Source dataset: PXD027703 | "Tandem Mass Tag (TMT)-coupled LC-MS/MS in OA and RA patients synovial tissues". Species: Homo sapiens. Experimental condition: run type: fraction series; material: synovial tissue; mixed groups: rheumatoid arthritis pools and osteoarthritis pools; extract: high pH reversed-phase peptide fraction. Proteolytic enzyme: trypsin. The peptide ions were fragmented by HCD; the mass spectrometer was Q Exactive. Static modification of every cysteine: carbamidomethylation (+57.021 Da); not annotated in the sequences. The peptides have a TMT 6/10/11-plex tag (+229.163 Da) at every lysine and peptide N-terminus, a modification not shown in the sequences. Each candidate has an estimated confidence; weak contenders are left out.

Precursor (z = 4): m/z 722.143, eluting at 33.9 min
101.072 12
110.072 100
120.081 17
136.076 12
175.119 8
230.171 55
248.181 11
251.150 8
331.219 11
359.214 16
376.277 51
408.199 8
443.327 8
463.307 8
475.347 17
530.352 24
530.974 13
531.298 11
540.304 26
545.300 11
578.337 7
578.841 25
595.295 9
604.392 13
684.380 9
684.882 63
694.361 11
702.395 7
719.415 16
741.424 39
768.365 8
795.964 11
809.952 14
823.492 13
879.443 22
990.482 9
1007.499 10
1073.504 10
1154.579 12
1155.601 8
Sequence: EPTQNKPDLHLFQCDEVK (secure)
Modifications: only the fixed ones; Formula: C119[13C]12H208N29[15N]3O38S; Theoretical neutral mass: 2884.5362 Da; Matched intensity: 73%; Taxon: Homo sapiens; Observed mass: 2884.543 Da
Annotated peaks:
376.277  y1
475.347  y2
604.392  y3
719.415  y4
879.443  y5
1007.499  y6
1154.579  y7
359.214  b1
578.841  b6 2+
684.882  b8 2+
741.424  b9 2+
809.952  b10 2+
540.304  b10 3+
702.395  y4-NH3
990.482  y6-NH3
331.219  a1
251.150  int. LH
101.072  immonium Q
110.072  immonium H
120.081  immonium F
230.171  whole tag